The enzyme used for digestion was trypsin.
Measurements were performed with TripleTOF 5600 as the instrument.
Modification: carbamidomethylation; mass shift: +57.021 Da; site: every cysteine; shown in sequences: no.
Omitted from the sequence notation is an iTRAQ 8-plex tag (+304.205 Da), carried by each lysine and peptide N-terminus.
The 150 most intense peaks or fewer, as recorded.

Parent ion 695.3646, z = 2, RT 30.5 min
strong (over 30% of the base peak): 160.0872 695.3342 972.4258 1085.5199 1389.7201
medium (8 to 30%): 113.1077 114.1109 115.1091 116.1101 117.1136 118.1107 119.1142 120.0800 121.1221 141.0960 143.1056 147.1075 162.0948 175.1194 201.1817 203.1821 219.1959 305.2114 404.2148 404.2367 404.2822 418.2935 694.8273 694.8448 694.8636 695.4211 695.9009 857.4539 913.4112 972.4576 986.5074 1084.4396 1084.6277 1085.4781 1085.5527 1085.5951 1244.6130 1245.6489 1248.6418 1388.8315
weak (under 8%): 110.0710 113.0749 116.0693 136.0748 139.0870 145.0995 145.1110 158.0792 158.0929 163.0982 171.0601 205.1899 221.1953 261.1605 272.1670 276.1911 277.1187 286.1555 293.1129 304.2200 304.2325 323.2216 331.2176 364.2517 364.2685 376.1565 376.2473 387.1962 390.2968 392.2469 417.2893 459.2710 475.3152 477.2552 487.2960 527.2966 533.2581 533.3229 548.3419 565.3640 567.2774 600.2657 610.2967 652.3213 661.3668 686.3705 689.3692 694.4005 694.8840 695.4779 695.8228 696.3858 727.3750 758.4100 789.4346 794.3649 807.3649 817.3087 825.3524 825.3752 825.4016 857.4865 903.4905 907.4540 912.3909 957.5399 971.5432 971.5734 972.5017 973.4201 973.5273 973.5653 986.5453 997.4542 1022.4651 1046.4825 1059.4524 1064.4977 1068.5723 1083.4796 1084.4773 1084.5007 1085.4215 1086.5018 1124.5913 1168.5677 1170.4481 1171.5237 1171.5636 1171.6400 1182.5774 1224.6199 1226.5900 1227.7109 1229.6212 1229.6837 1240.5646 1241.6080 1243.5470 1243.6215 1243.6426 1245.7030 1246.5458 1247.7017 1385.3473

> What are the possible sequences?
* IFEYETQR	98%

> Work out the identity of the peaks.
{"1389.7201": "prec+", "117.1136": "reporter", "175.1194": "y_1+", "418.2935": "b_1+", "119.1142": "reporter", "118.1107": "reporter", "114.1109": "reporter", "972.4576": "y_7+", "115.1091": "reporter", "113.1077": "reporter", "121.1221": "reporter", "116.1101": "reporter", "305.2114": "intact tag", "986.5074": "b_5+", "857.4539": "b_4+", "825.3752": "y_6+", "158.0929": "y_1-NH3+", "136.0748": "imm Y", "807.3649": "y_6-H2O+", "565.3640": "b_2+", "390.2968": "a_1+", "387.1962": "y_3-NH3+", "686.3705": "prec-H2O++", "533.2581": "y_4+", "286.1555": "y_2-NH3+"}

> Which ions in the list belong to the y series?
y1, y4, y6 and y7.